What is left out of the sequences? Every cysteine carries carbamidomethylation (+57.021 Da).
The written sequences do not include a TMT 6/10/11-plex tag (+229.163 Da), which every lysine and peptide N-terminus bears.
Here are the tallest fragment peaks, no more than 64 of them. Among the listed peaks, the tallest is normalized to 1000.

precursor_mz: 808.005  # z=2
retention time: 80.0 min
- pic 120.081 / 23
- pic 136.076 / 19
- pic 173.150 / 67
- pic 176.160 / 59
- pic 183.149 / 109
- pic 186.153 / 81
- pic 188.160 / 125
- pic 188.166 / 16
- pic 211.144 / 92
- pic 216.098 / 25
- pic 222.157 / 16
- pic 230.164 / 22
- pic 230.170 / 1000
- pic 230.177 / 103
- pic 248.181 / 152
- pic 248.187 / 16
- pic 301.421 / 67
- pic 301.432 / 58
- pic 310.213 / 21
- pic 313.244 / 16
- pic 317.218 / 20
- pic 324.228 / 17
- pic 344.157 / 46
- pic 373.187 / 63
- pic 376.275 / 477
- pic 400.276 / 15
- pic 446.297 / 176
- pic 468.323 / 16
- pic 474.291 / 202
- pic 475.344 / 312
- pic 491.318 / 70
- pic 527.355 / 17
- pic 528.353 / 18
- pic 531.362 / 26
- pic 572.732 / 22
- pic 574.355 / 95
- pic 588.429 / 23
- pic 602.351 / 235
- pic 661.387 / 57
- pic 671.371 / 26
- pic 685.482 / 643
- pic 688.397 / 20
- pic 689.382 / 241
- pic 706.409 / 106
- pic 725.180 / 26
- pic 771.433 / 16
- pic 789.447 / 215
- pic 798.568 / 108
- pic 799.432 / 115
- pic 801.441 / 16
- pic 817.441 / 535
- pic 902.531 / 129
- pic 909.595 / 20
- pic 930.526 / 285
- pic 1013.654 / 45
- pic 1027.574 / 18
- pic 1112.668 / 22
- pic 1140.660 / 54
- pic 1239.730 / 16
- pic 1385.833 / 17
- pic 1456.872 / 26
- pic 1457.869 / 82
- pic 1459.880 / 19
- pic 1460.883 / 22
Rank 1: PFQSQLPIVK, probability 0.99
Mods: only the fixed ones
Elemental formula: C71[13C]8H129N15[15N]2O18
Calculated mass: 1613.9911 Da
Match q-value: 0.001
Protein match: E3 ubiquitin-protein ligase MYCBP2 (Mycbp2, Q7TPH6)
Residues: 3442-3451
Organism: Mus musculus
Precursor neutral mass: 1613.995 Da
Fragment matches:
* 376.28 = y1
* 475.34 = y2
* 588.43 = y3
* 685.48 = y4
* 798.57 = y5
* 1013.65 = y7
* 474.29 = b2
* 602.35 = b3
* 689.38 = b4
* 817.44 = b5
* 930.53 = b6
* 1027.57 = b7
* 1140.66 = b8
* 1239.73 = b9
* 909.60 = y6-NH3
* 671.37 = b4-H2O
* 799.43 = b5-H2O
* 446.30 = a2
* 574.36 = a3
* 661.39 = a4
* 789.45 = a5
* 902.53 = a6
* 1112.67 = a8
* 183.15 = internal-LP-CO
* 211.14 = internal-LP
* 216.10 = internal-QS
* 310.21 = internal-PIV
* 324.23 = internal-LPI
* 344.16 = internal-QSQ
* 120.08 = Imm-F
* 230.17 = whole tag

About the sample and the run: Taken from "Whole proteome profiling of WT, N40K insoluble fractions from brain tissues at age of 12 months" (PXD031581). Taxonomy: Mus musculus. Sample details: run type: fraction series; material: hippocampus; time: 12 months of age; extract: RIPA-insoluble fraction (8 M urea, 2% SDS); tmt mix: wild type and N40K transgenic; fraction: 32. The enzyme used for digestion was trypsin. The instrument was Q Exactive HF, and the fragmentation method was HCD.